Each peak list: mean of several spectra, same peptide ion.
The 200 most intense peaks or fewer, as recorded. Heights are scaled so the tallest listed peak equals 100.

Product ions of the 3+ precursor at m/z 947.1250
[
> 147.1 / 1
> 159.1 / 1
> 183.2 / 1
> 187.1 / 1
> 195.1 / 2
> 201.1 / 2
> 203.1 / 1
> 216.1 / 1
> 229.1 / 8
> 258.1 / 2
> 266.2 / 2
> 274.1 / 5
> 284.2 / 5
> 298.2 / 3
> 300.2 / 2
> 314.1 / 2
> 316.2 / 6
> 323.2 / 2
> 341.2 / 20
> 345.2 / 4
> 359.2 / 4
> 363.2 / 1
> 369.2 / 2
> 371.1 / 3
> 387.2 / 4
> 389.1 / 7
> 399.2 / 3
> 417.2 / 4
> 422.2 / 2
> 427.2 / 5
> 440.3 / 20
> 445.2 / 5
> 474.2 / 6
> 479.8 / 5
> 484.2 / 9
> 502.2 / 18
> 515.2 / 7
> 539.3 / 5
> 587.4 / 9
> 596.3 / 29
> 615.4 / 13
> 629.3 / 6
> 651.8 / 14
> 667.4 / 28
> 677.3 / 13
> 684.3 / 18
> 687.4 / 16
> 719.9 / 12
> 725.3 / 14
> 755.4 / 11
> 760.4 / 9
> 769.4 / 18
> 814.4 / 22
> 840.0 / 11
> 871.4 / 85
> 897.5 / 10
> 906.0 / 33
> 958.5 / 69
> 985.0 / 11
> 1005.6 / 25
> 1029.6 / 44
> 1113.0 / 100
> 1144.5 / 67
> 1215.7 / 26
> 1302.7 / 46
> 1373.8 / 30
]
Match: IDSEGISQNHTGQVASADASGFAGVVGHK
Probability: 0.99
Modified residues: none | Molecular formula: C119H187N37O44 | Calculated mass: 2838.3533 Da | Intensity explained: 88% | Source protein: Peroxisomal multifunctional enzyme type 2 (Hsd17b4, P97852) | Residues: 302-330 | Species: Rattus norvegicus | Residues the ladder does not order: I1-D2, S7-Q8, N9-V14
Marked peaks:
147.1  y1
284.2  y2
341.2  y3
440.3  y4
539.3  y5
596.3  y6
667.4  y7
814.4  y8
871.4  y9
958.5  y10
479.8  y10^2+
1029.6  y11
515.2  y11^2+
1144.5  y12
1215.7  y13
1302.7  y14
651.8  y14^2+
1373.8  y15
687.4  y15^2+
1005.6  y21^2+
1113.0  y23^2+
229.1  b2
316.2  b3
445.2  b4
502.2  b5
615.4  b6
769.4  b15^2+
906.0  b18^2+
985.0  b20^2+
266.2  y2-H2O
323.2  y3-H2O
422.2  y4-H2O
298.2  b3-H2O
427.2  b4-H2O
484.2  b5-H2O
760.4  b15-H2O^2+
201.1  a2
417.2  a4
474.2  a5
587.4  y19^3+ or a6
684.3  b7-H2O or b13^2+
725.3  b14-NH3^2+ or b14-H2O^2+

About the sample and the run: The biological material was derived from Rattus norvegicus. Fragmentation was carried out by CID. MS2 resolution: low (0.5 m/z tolerance).